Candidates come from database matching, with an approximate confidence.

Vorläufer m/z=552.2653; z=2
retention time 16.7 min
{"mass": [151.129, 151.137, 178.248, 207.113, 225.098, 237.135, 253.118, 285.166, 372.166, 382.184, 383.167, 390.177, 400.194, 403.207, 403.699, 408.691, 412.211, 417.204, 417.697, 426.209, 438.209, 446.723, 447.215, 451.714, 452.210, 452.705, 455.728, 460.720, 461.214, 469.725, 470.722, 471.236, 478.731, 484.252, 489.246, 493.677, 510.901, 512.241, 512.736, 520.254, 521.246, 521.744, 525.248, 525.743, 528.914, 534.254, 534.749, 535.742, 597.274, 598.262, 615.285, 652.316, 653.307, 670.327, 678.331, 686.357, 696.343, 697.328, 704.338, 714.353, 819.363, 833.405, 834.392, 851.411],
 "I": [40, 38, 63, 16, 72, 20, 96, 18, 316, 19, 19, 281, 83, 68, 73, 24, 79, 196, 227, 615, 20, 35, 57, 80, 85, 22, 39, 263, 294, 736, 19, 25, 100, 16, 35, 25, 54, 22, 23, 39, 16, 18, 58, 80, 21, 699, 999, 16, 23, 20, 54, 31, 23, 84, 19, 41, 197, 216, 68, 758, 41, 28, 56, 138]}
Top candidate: QRDNTVHSF
Certainty: 99%
Modifications: none | Monoisotopic mass: 1102.5156 Da | Share of listed intensity explained: 61% | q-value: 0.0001 | Source protein: Probable ATP-dependent RNA helicase DDX52 (DDX52, Q9Y2R4) | Protein positions: 450-458 | Taxon: Homo sapiens
Marked peaks: y2 (253.12) | y3 (390.18) | y4 (489.25) | y6 (704.34) | y7 (819.36) | b2 (285.17) | b3 (400.19) | b5 (615.29) | b6 (714.35) | b7 (851.41) | b7²⁺ (426.21) | b8²⁺ (469.73) | y3-H2O (372.17) | y4-H2O (471.24) | b3-H2O (382.18) | b3-NH3 (383.17) | b5-H2O (597.27) | b5-NH3 (598.26) | b6-H2O (696.34) | b6-NH3 (697.33) | b7-H2O (833.41) | b7-NH3 (834.39) | b7-H2O²⁺ (417.20) | b7-NH3²⁺ (417.70) | b8-H2O²⁺ (460.72) | b8-NH3²⁺ (461.21) | a6 (686.36) | int(HS) (225.10) | int(VH) (237.14)

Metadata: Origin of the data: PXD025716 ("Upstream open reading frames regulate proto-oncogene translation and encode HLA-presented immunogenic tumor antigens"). Sample species: Homo sapiens. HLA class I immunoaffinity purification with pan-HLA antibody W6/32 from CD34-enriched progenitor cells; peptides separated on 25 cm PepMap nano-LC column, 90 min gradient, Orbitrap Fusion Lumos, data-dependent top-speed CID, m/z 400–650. Conditions of this sample: material: CD34-enriched hematopoietic progenitor cells from mobilized blood; clinical group: benign (no hematological malignancy); extract: HLA class I peptides (W6/32 immunoaffinity); method: nano-LC-MS/MS, Orbitrap Fusion Lumos, CID, positive. These peptides were analyzed without prior protease digestion. Method used for fragmentation: CID.